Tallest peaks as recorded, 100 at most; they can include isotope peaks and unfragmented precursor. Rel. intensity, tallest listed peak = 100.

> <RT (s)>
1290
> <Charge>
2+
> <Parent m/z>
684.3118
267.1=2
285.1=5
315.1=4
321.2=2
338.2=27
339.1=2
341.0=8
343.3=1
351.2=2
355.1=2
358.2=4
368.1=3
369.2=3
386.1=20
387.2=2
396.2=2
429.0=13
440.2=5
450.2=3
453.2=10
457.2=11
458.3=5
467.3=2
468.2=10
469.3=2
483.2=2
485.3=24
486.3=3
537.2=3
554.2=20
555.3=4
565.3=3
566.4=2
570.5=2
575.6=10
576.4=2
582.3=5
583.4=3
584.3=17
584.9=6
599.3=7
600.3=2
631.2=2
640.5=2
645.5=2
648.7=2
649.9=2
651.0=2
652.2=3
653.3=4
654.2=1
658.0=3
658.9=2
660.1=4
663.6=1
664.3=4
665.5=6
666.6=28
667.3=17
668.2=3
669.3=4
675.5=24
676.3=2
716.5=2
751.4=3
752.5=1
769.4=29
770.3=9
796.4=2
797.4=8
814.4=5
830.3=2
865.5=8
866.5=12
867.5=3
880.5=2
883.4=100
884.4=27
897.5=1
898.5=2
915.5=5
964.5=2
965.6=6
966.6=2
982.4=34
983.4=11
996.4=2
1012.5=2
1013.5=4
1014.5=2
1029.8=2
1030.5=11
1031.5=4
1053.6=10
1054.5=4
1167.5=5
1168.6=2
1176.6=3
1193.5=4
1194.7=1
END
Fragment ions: 338.2 y2 | 453.2 y3 | 554.2 y4 | 769.4 y6 | 883.4 y7 | 982.4 y8 | 1053.6 y9 | 1167.5 y10 | 584.3 y10++ | 315.1 b3 | 386.1 b4 | 485.3 b5 | 599.3 b6 | 814.4 b8 | 915.5 b9 | 1030.5 b10 | 1193.5 b11 | 537.2 y4-NH3 | 664.3 y5-H2O | 751.4 y6-H2O | 865.5 y7-H2O | 866.5 y7-NH3 | 964.5 y8-H2O | 368.1 b4-H2O | 467.3 b5-H2O | 468.2 b5-NH3 | 582.3 b6-NH3 | 669.3 b7-NH3 | 797.4 b8-NH3 | 1012.5 b10-H2O | 1013.5 b10-NH3 | 1176.6 b11-NH3 | 358.2 a4 | 457.2 a5 | 675.5 prec-H2O++ | 387.2 b4 isotope | 469.3 b5-NH3 isotope | 486.3 b5 isotope | 555.3 y4 isotope | 600.3 b6 isotope | 752.5 y6-H2O isotope | 770.3 y6 isotope | 867.5 y7-NH3 isotope | 884.4 y7 isotope | 983.4 y8 isotope | 1014.5 b10-NH3 isotope | 1031.5 b10 isotope | 1054.5 y9 isotope | 1168.6 y10 isotope | 1194.7 b11 isotope
Peptide: AENAVNSQTDYR, probability 0.99
Modifications: none
Theoretical neutral mass: 1366.6113 Da
Mass error: -1.7 ppm
Explained intensity: 73%
Backbone bonds with an ion: 9 of 11
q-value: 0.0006
Protein match: Single-stranded-DNA-specific exonuclease RecJ (SAMN02745229_03804, A0A1M6EX96)
Measured neutral mass: 1366.609 Da
Order taken from the database: A1-E2, S7-Q8

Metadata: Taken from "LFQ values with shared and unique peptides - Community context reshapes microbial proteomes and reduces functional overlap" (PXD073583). For digestion, trypsin was used. Which fragmentation method? CID. Fragments were measured at unit resolution, so match them within 0.5 m/z.